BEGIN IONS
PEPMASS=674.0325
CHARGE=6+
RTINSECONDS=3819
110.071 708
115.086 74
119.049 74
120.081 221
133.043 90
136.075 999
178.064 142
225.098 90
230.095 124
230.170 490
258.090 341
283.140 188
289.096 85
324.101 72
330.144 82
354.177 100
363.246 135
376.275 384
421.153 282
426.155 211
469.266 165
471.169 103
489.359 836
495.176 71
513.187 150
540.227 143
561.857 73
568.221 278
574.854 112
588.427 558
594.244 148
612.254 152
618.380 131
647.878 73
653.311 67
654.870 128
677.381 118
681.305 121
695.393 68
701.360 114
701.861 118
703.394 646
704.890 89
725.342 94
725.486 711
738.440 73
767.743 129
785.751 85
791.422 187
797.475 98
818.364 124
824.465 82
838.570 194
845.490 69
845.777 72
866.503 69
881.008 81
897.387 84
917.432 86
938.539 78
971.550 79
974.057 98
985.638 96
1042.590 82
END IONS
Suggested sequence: C(+57.02)QHSVLGDFK(+229.16)PYK(+229.16)PGQAYVPC(+57.02)YFIHVLK(+229.16) (0.99)
Monoisotopic mass: 4038.1621 Da
Mass error: -2.7 ppm
Bond coverage: 19 of 27
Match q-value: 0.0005
Taxon: Mus musculus
Ions assigned:
  110.071 immonium H
  120.081 immonium F
  133.043 a_1
  136.075 immonium Y
  225.098 internal HS
  230.095 internal PC(+57.02)-CO
  230.170 intact tag
  258.090 internal PC(+57.02)
  283.140 internal PGQ
  289.096 b_2
  324.101 internal C(+57.02)Y
  354.177 internal PGQA
  363.246 y_4^2+
  376.275 y_1
  421.153 internal PC(+57.02)Y
  426.155 b_3
  469.266 y_9^3+
  471.169 internal C(+57.02)YF
  489.359 y_2
  495.176 b_4-H2O
  513.187 b_4
  568.221 internal PC(+57.02)YF
  574.854 y_7^2+
  588.427 y_3
  594.244 b_5-H2O
  612.254 b_5
  618.380 internal K(+229.16)PY
  654.870 y_8^2+
  677.381 internal GDFK(+229.16)
  681.305 internal PC(+57.02)YFI
  701.360 b_10^2+
  701.861 b_10^2+ iso1
  703.394 y_9^2+
  725.342 b_6
  725.486 y_4
  767.743 b_16^3+
  791.422 b_17^3+
  818.364 internal PC(+57.02)YFIH
  838.570 y_5
  845.777 b_18^3+
  897.387 b_8
  985.638 y_6

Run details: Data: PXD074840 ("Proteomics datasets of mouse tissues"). Sampled organism(s): Mus musculus. Tissue lysis in RIPA, acetone precipitation, trypsin digestion, TMT11plex labelling, ZIC-HILIC glycopeptide enrichment; Vanquish Neo nanoLC, Orbitrap Exploris 240, DDA stepped HCD. The sample: strain: C57BL/6N; sex: male and female mixed in TMT set. The proteins were cleaved with trypsin. Tandem mass spectra were obtained on Orbitrap Exploris 240 by means of HCD fragmentation.